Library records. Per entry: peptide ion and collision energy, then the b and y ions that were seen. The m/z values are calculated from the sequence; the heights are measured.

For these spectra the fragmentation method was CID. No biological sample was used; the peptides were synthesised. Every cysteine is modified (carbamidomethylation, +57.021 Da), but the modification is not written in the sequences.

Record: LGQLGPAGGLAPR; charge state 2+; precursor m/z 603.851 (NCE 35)
171.11 <3> "b2"
175.12 <8> "y1"
272.17 <165> "y2"
285.67 <1> "y6++"
299.17 <282> "b3"
321.19 <1> "y7++"
343.21 <154> "y3"
369.72 <15> "y8++"
398.23 <13> "y9++"
412.26 <179> "b4"
454.77 <32> "y10++"
456.29 <31> "y4"
469.28 <259> "b5"
513.31 <81> "y5"
518.80 <116> "y11++"
547.31 <57> "y12++"
570.34 <161> "y6"
637.37 <52> "b7"
641.37 <19> "y7"
694.39 <26> "b8"
738.43 <877> "y8"
751.41 <11> "b9"
795.45 <999> "y9"
864.49 <100> "b10"
908.53 <290> "y10"
935.53 <166> "b11"
1032.58 <8> "b12"
1036.59 <3> "y11"
1093.61 <5> "y12"

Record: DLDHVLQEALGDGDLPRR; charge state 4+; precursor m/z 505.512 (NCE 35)
143.43 <1> "y3+++"
166.11 <1> "y2++"
175.12 <3> "y1"
181.12 <1> "y4+++"
219.47 <1> "y5+++"
229.12 <8> "b2"
241.11 <3> "b4++"
271.18 <34> "y4++"
290.64 <1> "b5++"
331.22 <1> "y2"
333.52 <50> "y9+++"
344.15 <1> "b3"
347.18 <10> "b6++"
357.20 <79> "y10+++"
357.21 <79> "y6++"
400.21 <11> "y11+++"
411.21 <83> "b7++"
414.72 <58> "y7++"
428.27 <6> "y3"
443.23 <999> "y8++"
475.73 <163> "b8++"
480.59 <14> "y13+++"
499.77 <238> "y9++"
511.25 <102> "b9++"
513.61 <2> "y14+++"
535.29 <146> "y10++"
541.36 <30> "y4"
559.30 <40> "y15+++"
567.79 <439> "b10++"
580.27 <11> "b5"
596.30 <37> "b11++"
597.64 <65> "y16+++"
599.81 <164> "y11++"
615.64 <2> "b17+++"
635.34 <3> "y17+++"
653.82 <12> "b12++"
656.38 <6> "y5"
663.84 <18> "y12++"
682.33 <2> "b13++"
693.36 <42> "b6"
796.38 <1> "b15++"
821.42 <16> "b7"
828.43 <1> "y7"
838.45 <1> "y15++"
844.91 <1> "b16++"
885.45 <1> "y8"
895.96 <1> "y16++"
950.46 <18> "b8"
952.50 <3> "y17++"
1021.49 <53> "b9"
1134.58 <1> "b10"

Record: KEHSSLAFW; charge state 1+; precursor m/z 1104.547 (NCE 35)
352.17 <5> "y2"
395.20 <15> "b3"
423.20 <5> "y3"
482.24 <22> "b4"
536.29 <14> "y4"
569.27 <21> "b5"
623.32 <6> "y5"
682.35 <161> "b6"
710.35 <9> "y6"
753.39 <345> "b7"
847.41 <202> "y7"
900.46 <999> "b8"
976.45 <55> "y8"

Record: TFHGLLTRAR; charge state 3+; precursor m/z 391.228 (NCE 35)
175.12 <29> "y1"
193.59 <1> "b3++"
222.11 <23> "b4++"
246.16 <8> "y2"
249.12 <56> "b2"
252.16 <5> "y4++"
278.65 <6> "b5++"
308.70 <880> "y5++"
335.19 <4> "b6++"
365.24 <102> "y6++"
385.71 <157> "b7++"
393.75 <20> "y7++"
402.26 <7> "y3"
443.20 <12> "b4"
462.28 <999> "y8++"
499.28 <10> "b9++"
503.30 <78> "y4"
535.81 <43> "y9++"
556.29 <8> "b5"
616.39 <5> "y5"
669.37 <3> "b6"
729.47 <1> "y6"
770.42 <2> "b7"
786.49 <1> "y7"

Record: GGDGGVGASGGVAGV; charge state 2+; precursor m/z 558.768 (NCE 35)
175.11 <115> "y2"
230.08 <29> "b3"
246.14 <172> "y3"
287.10 <31> "b4"
344.12 <64> "b5"
345.21 <60> "y4"
402.23 <53> "y5"
443.19 <539> "b6"
459.26 <283> "y6"
500.21 <541> "b7"
546.29 <596> "y7"
571.25 <274> "b8"
617.33 <142> "y8"
658.28 <223> "b9"
674.35 <999> "y9"
715.30 <66> "b10"
772.32 <43> "b11"
773.42 <107> "y10"
830.44 <134> "y11"
871.39 <472> "b12"
887.46 <90> "y12"
942.43 <698> "b13"
999.45 <258> "b14"
1002.49 <7> "y13"

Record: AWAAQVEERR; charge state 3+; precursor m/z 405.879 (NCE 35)
166.11 <5> "y2++"
175.12 <12> "y1"
258.12 <153> "b2"
295.16 <5> "y4++"
329.16 <27> "b3"
331.22 <7> "y2"
344.69 <8> "y5++"
400.20 <120> "b4"
408.72 <1> "y6++"
444.24 <102> "y7++"
460.26 <8> "y3"
479.76 <999> "y8++"
521.26 <6> "b9++"
528.26 <7> "b5"
572.80 <27> "y9++"
589.31 <1> "y4"
688.37 <1> "y5"
756.37 <1> "b7"
816.43 <1> "y6"
885.41 <2> "b8"

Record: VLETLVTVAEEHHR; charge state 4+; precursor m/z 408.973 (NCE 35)
175.12 <51> "y1"
213.16 <92> "b2"
225.12 <8> "y3++"
260.12 <15> "y6+++"
289.64 <22> "y4++"
293.15 <34> "y7+++"
312.18 <23> "y2"
326.83 <363> "y8+++"
342.20 <430> "b3"
354.16 <37> "y5++"
359.85 <266> "y9+++"
389.68 <381> "y6++"
431.23 <4> "y11+++"
439.22 <303> "y7++"
443.25 <46> "b4"
449.24 <7> "y3"
474.24 <95> "y12+++"
486.92 <1> "b13+++"
489.74 <999> "y8++"
511.94 <40> "y13+++"
539.28 <243> "y9++"
556.33 <438> "b5"
578.28 <14> "y4"
595.82 <6> "y10++"
646.34 <4> "y11++"
655.40 <95> "b6"
661.35 <3> "b12++"
756.45 <13> "b7"
778.36 <1> "y6"

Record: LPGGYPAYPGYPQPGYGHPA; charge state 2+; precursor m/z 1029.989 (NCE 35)
324.17 <3> "y3"
325.19 <1> "b4"
381.19 <9> "y4"
488.25 <82> "b5"
544.25 <13> "y5"
572.26 <2> "y11++"
585.30 <4> "b6"
601.27 <7> "y6"
620.79 <22> "y12++"
656.34 <65> "b7"
698.33 <195> "y7"
702.32 <18> "y13++"
786.37 <81> "y15++"
819.40 <386> "b8"
826.38 <8> "y8"
867.90 <33> "y16++"
896.41 <8> "y17++"
916.46 <26> "b9"
923.44 <412> "y9"
924.92 <99> "y18++"
936.94 <323> "b18++"
973.45 <109> "y19++"
973.48 <109> "b10"
985.47 <53> "b19++"
1086.50 <30> "y10"
1136.54 <206> "b11"
1143.52 <39> "y11"
1233.59 <10> "b12"
1240.57 <999> "y12"
1361.65 <148> "b13"
1403.64 <99> "y13"
1458.71 <8> "b14"
1474.68 <21> "y14"
1515.73 <11> "b15"
1571.73 <339> "y15"
1678.79 <27> "b16"
1734.79 <4> "y16"
1735.81 <25> "b17"
1791.81 <2> "y17"
1848.83 <11> "y18"
1872.87 <11> "b18"
1945.89 <1> "y19"

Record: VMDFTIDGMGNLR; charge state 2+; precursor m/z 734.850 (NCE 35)
231.12 <37> "b2"
288.20 <61> "y2"
346.14 <174> "b3"
381.68 <4> "y7++"
402.25 <115> "y3"
438.22 <3> "y8++"
459.27 <570> "y4"
488.75 <17> "y9++"
493.21 <77> "b4"
562.28 <25> "y10++"
590.31 <129> "y5"
594.26 <120> "b5"
619.80 <83> "y11++"
647.33 <634> "y6"
685.32 <110> "y12++"
707.34 <315> "b6"
762.36 <999> "y7"
822.37 <337> "b7"
875.44 <535> "y8"
879.39 <48> "b8"
976.49 <534> "y9"
1010.43 <239> "b9"
1067.45 <68> "b10"
1123.56 <188> "y10"
1181.50 <89> "b11"
1238.58 <434> "y11"
1294.58 <79> "b12"
1369.62 <5> "y12"

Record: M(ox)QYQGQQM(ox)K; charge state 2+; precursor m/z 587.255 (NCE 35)
276.10 <432> "b2"
294.15 <34> "y2"
368.18 <80> "y6++"
422.21 <159> "y3"
439.16 <429> "b3"
449.71 <23> "y7++"
513.74 <80> "y8++"
550.27 <153> "y4"
567.22 <999> "b4"
607.29 <672> "y5"
624.24 <154> "b5"
735.35 <479> "y6"
752.30 <254> "b6"
880.36 <97> "b7"
898.41 <869> "y7"
1026.47 <49> "y8"
1027.40 <170> "b8"

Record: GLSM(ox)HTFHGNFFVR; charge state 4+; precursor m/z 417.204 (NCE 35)
137.60 <1> "y2++"
171.11 <34> "b2"
175.12 <5> "y1"
211.13 <5> "y3++"
258.14 <1> "b3"
271.62 <1> "b5++"
274.19 <53> "y2"
284.67 <6> "y4++"
292.82 <1> "y7+++"
309.81 <1> "b8+++"
322.15 <1> "b6++"
328.82 <1> "b9+++"
341.69 <1> "y5++"
366.83 <4> "b10+++"
370.20 <4> "y6++"
375.53 <3> "y9+++"
395.68 <1> "b7++"
405.18 <5> "b4"
421.21 <11> "y10+++"
421.26 <11> "y3"
438.73 <1> "y7++"
464.88 <5> "b12+++"
492.72 <1> "b9++"
497.90 <1> "b13+++"
499.23 <999> "y12+++"
512.26 <4> "y8++"
536.93 <1> "y13+++"
542.24 <1> "b5"
549.74 <13> "b10++"
562.79 <8> "y9++"
568.32 <5> "y4"
623.28 <62> "b11++"
631.31 <9> "y10++"
682.37 <1> "y5"
696.81 <3> "b12++"
704.83 <1> "y11++"
739.39 <1> "y6"
748.35 <1> "y12++"
927.41 <1> "b8"
1023.52 <1> "y8"

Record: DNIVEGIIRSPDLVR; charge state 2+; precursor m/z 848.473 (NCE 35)
274.19 <5> "y2"
343.16 <24> "b3"
387.27 <269> "y3"
421.75 <5> "y7++"
442.23 <14> "b4"
478.29 <6> "y8++"
502.30 <6> "y4"
505.79 <2> "b9++"
549.30 <2> "b10++"
563.34 <296> "y10++"
571.27 <5> "b5"
599.35 <37> "y5"
627.86 <11> "y11++"
628.29 <17> "b6"
655.34 <5> "b12++"
677.40 <21> "y12++"
686.38 <81> "y6"
711.88 <8> "b13++"
733.94 <22> "y13++"
741.38 <18> "b7"
761.42 <9> "b14++"
790.96 <999> "y14++"
842.48 <3> "y7"
854.46 <5> "b8"
955.57 <12> "y8"
1010.56 <55> "b9"
1068.65 <3> "y9"
1097.59 <26> "b10"
1125.67 <6> "y10"
1194.65 <103> "b11"
1254.72 <5> "y11"
1309.67 <412> "b12"
1353.78 <4> "y12"
1422.76 <27> "b13"
1521.83 <94> "b14"